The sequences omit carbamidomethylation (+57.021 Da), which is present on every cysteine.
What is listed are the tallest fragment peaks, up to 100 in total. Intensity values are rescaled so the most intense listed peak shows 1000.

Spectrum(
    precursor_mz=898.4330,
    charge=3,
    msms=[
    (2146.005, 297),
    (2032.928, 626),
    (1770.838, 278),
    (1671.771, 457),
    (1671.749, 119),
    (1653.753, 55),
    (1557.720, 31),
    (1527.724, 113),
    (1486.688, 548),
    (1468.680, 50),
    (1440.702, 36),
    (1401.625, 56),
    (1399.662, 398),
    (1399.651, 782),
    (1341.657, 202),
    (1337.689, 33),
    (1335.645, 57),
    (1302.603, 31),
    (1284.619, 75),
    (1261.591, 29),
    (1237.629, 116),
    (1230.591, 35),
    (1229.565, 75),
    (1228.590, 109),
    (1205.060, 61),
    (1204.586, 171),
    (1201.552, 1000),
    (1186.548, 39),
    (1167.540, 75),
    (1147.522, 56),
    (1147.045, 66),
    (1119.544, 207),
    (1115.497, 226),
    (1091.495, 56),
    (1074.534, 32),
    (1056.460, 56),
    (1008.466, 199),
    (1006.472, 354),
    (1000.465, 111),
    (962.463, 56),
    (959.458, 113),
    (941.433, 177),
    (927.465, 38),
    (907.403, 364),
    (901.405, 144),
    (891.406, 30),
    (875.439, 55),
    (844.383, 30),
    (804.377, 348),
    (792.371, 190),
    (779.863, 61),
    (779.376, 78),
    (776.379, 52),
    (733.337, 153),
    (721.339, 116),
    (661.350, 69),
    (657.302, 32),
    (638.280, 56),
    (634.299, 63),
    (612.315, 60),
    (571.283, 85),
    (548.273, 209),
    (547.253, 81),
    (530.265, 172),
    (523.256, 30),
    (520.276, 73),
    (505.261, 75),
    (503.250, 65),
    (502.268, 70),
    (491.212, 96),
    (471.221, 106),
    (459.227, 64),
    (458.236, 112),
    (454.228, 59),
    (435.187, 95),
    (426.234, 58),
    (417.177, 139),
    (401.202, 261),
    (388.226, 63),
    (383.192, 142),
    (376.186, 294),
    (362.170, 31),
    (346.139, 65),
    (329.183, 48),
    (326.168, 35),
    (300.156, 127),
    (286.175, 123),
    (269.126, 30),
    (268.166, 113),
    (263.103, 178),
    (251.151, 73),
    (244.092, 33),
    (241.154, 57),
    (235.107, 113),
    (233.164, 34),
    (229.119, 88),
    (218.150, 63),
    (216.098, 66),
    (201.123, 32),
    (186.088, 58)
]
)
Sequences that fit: {"TALDFIDFVNASPTPYHACANAAAR": "confident, 99%"}
Modifications: only the fixed ones
Mass error: +2.5 ppm
Bond coverage: 17 of 24
Observed mass: 2692.277 Da
Residues whose order the peaks leave open: T1-L3, P15-Y16, C19-A20, A22-R25
Peak identities: 388.226: y4, 502.268: y5, 733.337: y7, 804.377: y8, 941.433: y9, 471.221: y9^2+, 1201.552: y11, 1302.603: y12, 1399.651: y13, 1486.688: y14, 1557.720: y15, 779.376: y15^2+, 1671.771: y16, 1770.838: y17, 959.458: y18^2+, 2032.928: y19, 2146.005: y20, 1147.045: y21^2+, 286.175: b3, 401.202: b4, 548.273: b5, 661.350: b6, 776.379: b7, 1468.680: y14-18, 1653.753: y16-18, 1008.466: y19-17^2+, 268.166: b3-18, 383.192: b4-18, 530.265: b5-18, 1119.544: b10-17, 520.276: a5, 186.088: int NA, 201.123: int LD-28, 229.119: int LD, 235.107: int DF-28, 263.103: int DF, 300.156: int ALD, 362.170: int DFV, 376.186: int LDF, 459.227: int PTPY, 491.212: int DFID, 523.256: int FIDF

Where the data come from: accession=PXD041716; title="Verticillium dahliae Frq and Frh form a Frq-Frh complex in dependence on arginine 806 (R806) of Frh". The biological material was derived from Verticillium dahliae JR2. The peptides result from digestion with trypsin. MS used: Q Exactive HF. The peak lists were processed by MaxQuant, which moves fragments of known charge to their 1+ m/z.